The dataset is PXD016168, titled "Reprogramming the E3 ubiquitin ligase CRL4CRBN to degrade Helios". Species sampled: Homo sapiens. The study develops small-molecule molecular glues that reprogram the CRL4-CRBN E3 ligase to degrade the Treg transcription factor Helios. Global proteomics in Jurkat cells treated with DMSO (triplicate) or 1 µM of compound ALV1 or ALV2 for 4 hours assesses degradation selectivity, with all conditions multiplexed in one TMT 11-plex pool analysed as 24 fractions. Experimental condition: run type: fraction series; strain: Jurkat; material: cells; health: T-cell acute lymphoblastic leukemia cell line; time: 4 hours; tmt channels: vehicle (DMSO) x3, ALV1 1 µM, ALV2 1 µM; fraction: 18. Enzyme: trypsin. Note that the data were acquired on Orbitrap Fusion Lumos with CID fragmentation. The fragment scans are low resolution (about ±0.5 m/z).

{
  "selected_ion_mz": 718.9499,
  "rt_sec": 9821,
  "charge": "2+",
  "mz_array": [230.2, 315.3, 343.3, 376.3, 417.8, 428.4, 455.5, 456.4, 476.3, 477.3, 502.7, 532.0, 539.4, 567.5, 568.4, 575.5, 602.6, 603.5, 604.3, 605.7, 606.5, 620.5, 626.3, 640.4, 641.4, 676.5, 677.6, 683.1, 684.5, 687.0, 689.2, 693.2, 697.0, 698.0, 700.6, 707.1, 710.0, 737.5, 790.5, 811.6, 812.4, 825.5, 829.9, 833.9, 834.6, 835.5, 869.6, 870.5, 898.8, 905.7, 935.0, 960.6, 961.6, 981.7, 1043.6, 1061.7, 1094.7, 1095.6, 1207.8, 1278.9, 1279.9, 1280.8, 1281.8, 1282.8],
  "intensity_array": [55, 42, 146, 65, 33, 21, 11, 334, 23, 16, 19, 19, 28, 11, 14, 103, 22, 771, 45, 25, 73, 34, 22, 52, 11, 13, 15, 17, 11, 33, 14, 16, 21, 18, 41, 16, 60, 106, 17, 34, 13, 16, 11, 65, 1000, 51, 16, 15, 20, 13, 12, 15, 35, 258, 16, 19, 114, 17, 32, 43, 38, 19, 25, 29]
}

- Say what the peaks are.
  315.3 is a1+ | 343.3 is b1+ | 376.3 is y1+ | 417.8 is y5++ | 428.4 is a2+ | 456.4 is b2+ | 539.4 is y2+ | 575.5 is a3+ | 603.5 is b3+ | 604.3 is b3+ iso1 | 640.4 is y3+ | 641.4 is y3+ iso1 | 700.6 is b4+ | 710.0 is precursor-H2O++ | 737.5 is y4+ | 834.6 is y5+ | 835.5 is y5+ iso1 | 981.7 is y6+ | 1061.7 is b7+ | 1094.7 is y7+ | 1095.6 is y7+ iso1

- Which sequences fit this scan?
  [TMT6plex]-LLFPPTYK[TMT6plex] [confident, 99%]

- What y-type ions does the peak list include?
  y1, y2, y3, y4, y5, y6 and y7.